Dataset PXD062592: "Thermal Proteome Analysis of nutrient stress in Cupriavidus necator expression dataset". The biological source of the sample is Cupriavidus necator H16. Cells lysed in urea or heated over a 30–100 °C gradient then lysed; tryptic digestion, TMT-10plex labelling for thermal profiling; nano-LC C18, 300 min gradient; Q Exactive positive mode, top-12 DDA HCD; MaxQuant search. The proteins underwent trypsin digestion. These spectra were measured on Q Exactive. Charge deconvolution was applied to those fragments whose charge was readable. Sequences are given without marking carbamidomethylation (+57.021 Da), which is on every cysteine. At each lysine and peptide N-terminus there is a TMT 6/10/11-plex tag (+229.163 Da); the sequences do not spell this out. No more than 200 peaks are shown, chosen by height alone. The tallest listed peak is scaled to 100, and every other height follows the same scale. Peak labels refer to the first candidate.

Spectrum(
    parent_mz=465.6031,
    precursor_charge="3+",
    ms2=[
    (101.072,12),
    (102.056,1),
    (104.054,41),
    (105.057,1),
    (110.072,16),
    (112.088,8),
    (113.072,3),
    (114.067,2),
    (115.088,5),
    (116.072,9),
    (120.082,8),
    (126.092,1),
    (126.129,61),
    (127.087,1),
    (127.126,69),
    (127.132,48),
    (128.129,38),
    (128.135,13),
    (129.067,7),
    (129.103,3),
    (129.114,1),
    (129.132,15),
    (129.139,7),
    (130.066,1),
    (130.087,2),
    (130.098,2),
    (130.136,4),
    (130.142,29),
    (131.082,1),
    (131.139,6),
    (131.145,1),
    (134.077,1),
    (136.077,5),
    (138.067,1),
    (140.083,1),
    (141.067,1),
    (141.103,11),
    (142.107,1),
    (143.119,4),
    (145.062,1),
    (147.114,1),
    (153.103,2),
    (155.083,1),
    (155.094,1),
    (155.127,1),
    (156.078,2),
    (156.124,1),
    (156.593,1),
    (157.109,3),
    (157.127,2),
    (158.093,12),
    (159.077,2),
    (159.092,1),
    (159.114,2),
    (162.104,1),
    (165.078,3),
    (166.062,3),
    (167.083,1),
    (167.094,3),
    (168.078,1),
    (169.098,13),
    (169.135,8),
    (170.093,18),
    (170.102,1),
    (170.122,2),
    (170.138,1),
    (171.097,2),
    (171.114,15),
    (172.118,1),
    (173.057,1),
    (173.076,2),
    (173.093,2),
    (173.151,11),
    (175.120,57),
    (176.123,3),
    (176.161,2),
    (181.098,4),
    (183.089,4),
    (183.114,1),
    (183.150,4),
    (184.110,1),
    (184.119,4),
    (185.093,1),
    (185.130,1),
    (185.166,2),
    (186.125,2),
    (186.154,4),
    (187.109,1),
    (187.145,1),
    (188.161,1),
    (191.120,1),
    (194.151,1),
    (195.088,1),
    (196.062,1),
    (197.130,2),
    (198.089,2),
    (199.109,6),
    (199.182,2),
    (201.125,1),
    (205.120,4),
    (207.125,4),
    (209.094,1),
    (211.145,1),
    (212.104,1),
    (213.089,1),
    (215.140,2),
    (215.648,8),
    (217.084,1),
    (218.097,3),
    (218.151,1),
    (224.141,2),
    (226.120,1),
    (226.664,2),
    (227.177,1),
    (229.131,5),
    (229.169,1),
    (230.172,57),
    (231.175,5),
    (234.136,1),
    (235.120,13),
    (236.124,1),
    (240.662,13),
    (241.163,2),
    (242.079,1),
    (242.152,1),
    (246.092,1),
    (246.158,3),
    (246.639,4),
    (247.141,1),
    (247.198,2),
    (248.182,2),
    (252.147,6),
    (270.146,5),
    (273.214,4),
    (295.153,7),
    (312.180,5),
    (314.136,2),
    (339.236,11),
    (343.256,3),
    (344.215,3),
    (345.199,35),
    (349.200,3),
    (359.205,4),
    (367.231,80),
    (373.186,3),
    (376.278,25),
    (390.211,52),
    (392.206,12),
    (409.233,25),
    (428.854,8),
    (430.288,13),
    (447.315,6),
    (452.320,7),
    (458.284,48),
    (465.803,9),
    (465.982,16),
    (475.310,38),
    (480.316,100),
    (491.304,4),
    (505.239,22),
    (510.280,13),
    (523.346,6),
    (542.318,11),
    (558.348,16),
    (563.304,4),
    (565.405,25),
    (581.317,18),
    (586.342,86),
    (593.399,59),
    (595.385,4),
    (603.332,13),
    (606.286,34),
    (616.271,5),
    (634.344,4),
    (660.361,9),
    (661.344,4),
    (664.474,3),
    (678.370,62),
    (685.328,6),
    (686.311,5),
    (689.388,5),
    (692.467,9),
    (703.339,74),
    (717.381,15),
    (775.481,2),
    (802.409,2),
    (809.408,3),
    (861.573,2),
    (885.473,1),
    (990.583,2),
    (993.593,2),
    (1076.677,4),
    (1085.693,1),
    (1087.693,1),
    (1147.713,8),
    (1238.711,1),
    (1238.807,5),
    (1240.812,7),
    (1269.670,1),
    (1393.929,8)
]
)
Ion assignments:
- immonium H, 110.072
- immonium R-NH3, 112.088
- reporter ion, 126.129
- reporter ion, 127.126
- reporter ion, 127.132
- reporter ion, 128.129
- reporter ion, 128.135
- immonium R, 129.114
- reporter ion, 129.132
- reporter ion, 129.139
- reporter ion, 130.136
- reporter ion, 130.142
- int(SA-CO), 131.082
- reporter ion, 131.139
- reporter ion, 131.145
- int(SA-H2O), 141.067
- int(GS), 145.062
- y1-H2O, 157.109
- y1-NH3, 158.093
- int(SA), 159.077
- int(VP-CO), 169.135
- int(PT-CO), 171.114
- int(PT-CO)+i, 172.118
- int(DG), 173.057
- y1, 175.120
- y1+i, 176.123
- int(PT-H2O), 181.098
- b1^2, 184.119
- int(VP), 197.130
- int(PT), 199.109
- int(LL-CO), 199.182
- int(TD), 217.084
- int(LL), 227.177
- y2-NH3, 229.131
- intact tag, 230.172
- intact tag+i, 231.175
- b2^2, 240.662
- b2^2+i, 241.163
- y2, 246.158
- int(PTD), 314.136
- a1, 339.236
- b1, 367.231
- y4-NH3, 373.186
- y4, 390.211
- a2, 452.320
- b2, 480.316
- y5, 505.239
- a3, 565.405
- b3, 593.399
- y6, 606.286
- a4, 664.474
- y7-H2O, 685.328
- y7-NH3, 686.311
- b4, 692.467
- y7, 703.339
- y8, 802.409
Match: HLLVPTDGSAR, probability 0.99
Modifications: only the fixed ones; Precursor error: -0.4 ppm; From protein: Universal stress protein (H16_B2238, Q0JZ04); Protein positions: 4-14; Protein's organism: Cupriavidus necator; Stretches of unproven order: G8-S9